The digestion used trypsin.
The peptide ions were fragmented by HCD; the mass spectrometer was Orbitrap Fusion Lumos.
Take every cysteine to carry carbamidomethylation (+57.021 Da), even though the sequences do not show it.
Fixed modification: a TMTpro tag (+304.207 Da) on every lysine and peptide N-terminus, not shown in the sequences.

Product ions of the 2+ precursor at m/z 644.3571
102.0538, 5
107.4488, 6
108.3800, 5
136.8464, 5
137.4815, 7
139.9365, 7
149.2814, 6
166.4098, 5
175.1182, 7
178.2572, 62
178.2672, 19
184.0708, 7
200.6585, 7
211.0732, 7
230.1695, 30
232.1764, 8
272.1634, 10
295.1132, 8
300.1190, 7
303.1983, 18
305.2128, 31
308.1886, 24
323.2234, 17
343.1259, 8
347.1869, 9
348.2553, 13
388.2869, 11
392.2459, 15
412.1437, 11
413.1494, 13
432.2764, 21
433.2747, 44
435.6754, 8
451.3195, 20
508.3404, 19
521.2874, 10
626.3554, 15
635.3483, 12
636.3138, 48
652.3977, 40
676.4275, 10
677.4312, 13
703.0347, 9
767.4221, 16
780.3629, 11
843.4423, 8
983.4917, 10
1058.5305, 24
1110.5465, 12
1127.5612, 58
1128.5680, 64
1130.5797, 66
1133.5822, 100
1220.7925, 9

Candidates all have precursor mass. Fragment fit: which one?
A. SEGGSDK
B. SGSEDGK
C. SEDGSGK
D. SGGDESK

Option C. b and y ions matched to peaks: 4 for A, 4 for B, 8 for C and 2 for D.

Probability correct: 95%
Explained peaks: 102.0538 immonium E, 305.2128 tag ion, 392.2459 b1, 451.3195 y1, 508.3404 y2, 521.2874 b2, 635.3483 precursor-H2O^2, 636.3138 b3, 652.3977 y4, 767.4221 y5, 780.3629 b5